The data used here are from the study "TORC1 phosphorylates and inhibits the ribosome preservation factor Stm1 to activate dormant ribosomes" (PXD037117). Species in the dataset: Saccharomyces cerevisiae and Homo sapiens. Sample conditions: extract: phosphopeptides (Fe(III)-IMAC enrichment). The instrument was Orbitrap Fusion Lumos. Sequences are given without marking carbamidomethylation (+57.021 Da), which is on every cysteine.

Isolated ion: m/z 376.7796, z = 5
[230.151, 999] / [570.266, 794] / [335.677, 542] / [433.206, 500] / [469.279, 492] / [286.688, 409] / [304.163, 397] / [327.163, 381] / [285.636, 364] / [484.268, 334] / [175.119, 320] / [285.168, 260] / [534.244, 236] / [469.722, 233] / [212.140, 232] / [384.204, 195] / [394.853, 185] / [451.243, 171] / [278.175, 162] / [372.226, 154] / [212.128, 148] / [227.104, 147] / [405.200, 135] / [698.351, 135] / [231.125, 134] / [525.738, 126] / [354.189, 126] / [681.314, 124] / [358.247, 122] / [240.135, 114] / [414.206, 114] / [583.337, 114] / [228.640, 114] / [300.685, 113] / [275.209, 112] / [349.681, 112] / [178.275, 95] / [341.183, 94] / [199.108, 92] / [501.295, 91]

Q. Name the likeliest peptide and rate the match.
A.
#1 KRS[+79.9663]FVPEEEKHEER (confident, 99%)

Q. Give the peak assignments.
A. 175.119 is y1 | 285.636 is y4++ | 300.685 is b5-H3PO4++ | 304.163 is y2 | 405.200 is y6-H2O++ | 414.206 is y6++ | 433.206 is y3 | 469.722 is y7-H2O++ | 501.295 is b4-H3PO4 | 534.244 is y8-H2O++ | 570.266 is y4 | 681.314 is b5-NH3

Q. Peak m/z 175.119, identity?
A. The ion y1 accounts for m/z 175.119: the last residue (R), charge 1+.

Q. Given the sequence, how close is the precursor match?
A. m/z calculated: 376.7798. Resulting error: -0.5 ppm.

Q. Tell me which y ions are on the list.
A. y1, y2, y3, y4 and y6.